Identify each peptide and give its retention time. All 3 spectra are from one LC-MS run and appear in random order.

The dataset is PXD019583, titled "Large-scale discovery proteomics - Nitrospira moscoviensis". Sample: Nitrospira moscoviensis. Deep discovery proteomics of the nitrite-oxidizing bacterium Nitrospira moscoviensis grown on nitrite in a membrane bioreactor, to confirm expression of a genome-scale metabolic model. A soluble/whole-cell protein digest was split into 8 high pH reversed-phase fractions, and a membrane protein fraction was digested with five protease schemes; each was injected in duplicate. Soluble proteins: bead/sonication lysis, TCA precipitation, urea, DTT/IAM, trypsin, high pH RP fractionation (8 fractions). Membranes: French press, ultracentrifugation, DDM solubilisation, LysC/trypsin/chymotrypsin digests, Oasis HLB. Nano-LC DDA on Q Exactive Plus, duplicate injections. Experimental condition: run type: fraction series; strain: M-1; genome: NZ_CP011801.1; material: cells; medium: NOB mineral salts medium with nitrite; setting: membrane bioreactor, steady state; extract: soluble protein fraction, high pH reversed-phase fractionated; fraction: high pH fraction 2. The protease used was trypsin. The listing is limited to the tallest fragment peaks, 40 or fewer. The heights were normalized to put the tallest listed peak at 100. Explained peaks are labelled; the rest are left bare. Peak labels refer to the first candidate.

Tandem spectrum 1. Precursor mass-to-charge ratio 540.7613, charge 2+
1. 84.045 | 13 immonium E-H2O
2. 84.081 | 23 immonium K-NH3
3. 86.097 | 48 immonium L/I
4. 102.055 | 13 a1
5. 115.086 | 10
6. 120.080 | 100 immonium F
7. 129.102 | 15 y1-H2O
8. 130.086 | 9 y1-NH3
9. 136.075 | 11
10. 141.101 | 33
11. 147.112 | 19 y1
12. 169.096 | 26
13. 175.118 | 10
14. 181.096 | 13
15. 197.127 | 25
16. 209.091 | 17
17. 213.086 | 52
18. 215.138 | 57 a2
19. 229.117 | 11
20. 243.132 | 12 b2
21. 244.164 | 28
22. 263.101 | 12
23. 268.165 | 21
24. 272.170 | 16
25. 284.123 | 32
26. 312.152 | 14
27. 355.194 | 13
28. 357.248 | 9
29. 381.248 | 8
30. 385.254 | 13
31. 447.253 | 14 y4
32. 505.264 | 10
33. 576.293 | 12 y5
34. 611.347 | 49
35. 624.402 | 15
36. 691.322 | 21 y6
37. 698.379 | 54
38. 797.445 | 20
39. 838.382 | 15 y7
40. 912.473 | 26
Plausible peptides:
1. ELFDESNVK | 0.99
Probable co-eluting peptide: APDVSPEIPR [z=2] - b2 169.10, y1 175.12, y2 272.17, b3 284.12, y3 385.25, y5 611.35, y6 698.38, y7 797.45, y8 912.47
RT (min): 38.8

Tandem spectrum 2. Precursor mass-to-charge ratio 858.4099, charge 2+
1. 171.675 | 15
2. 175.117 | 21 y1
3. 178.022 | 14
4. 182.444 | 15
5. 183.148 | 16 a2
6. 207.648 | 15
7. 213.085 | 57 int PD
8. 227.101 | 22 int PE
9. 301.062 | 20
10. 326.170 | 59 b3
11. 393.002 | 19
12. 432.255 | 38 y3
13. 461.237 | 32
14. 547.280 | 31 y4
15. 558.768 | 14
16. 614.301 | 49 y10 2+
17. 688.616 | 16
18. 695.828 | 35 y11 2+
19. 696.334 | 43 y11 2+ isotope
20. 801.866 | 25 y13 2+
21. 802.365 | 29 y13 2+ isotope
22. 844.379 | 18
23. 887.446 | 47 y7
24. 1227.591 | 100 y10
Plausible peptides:
1. LPDYPENPKDDKER | 0.99
RT (min): 24.9

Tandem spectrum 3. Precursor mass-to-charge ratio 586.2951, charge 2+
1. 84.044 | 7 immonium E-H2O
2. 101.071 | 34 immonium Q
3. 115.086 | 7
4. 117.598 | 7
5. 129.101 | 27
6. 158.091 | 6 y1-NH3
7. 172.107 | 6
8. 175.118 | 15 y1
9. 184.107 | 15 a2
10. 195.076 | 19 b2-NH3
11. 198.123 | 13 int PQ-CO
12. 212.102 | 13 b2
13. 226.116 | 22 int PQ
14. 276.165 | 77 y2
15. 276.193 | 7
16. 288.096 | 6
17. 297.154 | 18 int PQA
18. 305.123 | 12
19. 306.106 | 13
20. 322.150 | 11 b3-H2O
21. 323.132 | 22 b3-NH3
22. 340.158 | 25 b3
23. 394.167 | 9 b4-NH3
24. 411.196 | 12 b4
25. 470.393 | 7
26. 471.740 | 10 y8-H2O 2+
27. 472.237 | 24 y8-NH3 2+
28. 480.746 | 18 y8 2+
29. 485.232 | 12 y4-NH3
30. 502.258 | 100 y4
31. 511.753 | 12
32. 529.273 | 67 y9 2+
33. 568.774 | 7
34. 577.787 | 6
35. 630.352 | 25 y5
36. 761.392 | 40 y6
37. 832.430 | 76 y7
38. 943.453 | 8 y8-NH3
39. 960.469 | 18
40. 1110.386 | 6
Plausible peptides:
1. NPQAMKPETR | 0.99
RT (min): 7.6